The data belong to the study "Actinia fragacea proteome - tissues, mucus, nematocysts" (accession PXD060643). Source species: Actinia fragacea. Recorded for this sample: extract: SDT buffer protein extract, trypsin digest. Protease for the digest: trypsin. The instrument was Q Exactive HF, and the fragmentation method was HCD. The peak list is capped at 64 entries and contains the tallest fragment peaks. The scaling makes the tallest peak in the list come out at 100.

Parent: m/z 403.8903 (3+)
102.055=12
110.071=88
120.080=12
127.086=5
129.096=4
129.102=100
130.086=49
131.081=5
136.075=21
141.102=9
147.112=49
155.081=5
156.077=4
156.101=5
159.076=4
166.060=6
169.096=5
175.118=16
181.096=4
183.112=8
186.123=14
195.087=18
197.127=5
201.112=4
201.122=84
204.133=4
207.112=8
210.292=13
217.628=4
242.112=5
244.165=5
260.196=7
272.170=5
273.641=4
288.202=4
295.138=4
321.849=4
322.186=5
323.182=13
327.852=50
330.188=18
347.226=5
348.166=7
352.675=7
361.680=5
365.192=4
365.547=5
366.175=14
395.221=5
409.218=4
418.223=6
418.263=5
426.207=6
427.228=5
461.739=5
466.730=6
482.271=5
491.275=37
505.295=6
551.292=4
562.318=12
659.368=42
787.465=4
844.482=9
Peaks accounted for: 147.112 (y1 +K), 260.196 (y2 +L), 347.226 (y3 +S), 418.263 (y4 +A), 505.295 (y5 +S), 562.318 (y6 +G), 659.368 (y7 +P), 330.188 (y7²⁺), 787.465 (y8 +K), 844.482 (y9 +G), 491.275 (y10²⁺ +H), 327.852 (y10³⁺), 365.547 (y11³⁺ +I), 366.175 (b3 +DIH), 551.292 (b5 +GK), 129.102 (y1-H2O), 130.086 (y1-NH3), 482.271 (y10-H2O²⁺), 348.166 (b3-H2O), 466.730 (b10-H2O²⁺), 201.122 (a2), 127.086 (int(PG-CO)), 131.081 (int(SA-CO)), 155.081 (int(PG)), 159.076 (int(SA)), 186.123 (int(GK)), 195.087 (int(HG)), 242.112 (int(PGS)), 323.182 (int(HGK)), 110.071 (imm H)
Top candidate: DIHGKPGSASLK
Match confidence: almost certain, 99%
Calculated monoisotopic mass: 1208.6513 Da
Error: -1.9 ppm
Backbone bonds with an ion: 11 of 11
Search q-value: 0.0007
Source protein: Microtubule-associated protein futsch-like isoform X1 (LOC116292168, A0A6P8HHH8)
Measured neutral mass: 1208.649 Da
Residues whose order the peaks leave open: none